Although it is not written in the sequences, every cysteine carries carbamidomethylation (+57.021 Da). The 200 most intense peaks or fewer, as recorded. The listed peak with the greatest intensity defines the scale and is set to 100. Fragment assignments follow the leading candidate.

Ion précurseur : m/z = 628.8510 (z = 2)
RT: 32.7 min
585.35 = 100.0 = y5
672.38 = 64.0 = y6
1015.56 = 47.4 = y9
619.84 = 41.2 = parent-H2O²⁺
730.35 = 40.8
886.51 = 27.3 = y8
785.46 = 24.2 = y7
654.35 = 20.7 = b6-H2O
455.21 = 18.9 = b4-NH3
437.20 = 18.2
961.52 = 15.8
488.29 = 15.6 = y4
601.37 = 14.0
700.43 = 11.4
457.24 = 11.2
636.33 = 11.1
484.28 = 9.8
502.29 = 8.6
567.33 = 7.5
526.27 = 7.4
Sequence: QLETLSPPIMK
Conf.: confident, 99%
Close rivals: none found
Elemental formula: C56H97N13O17S; Theoretical neutral mass: 1255.6846 Da; Precursor mass error: +2.3 ppm; Intensity explained: 70%; Bonds covered: 6 of 10; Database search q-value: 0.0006; Order taken from the database: Q1-L2, P8-K11

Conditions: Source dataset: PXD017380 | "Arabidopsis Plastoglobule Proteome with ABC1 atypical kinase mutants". The sample was taken from Arabidopsis thaliana. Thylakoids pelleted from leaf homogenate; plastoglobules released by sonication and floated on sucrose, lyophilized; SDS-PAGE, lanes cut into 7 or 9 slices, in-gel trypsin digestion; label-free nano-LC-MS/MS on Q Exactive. Sample conditions: strain: Col-0; time: 2.5 weeks growth; medium: soil, 16 hour photoperiod. Enzyme used for proteolysis: trypsin. Mass spectrometer used: Q Exactive.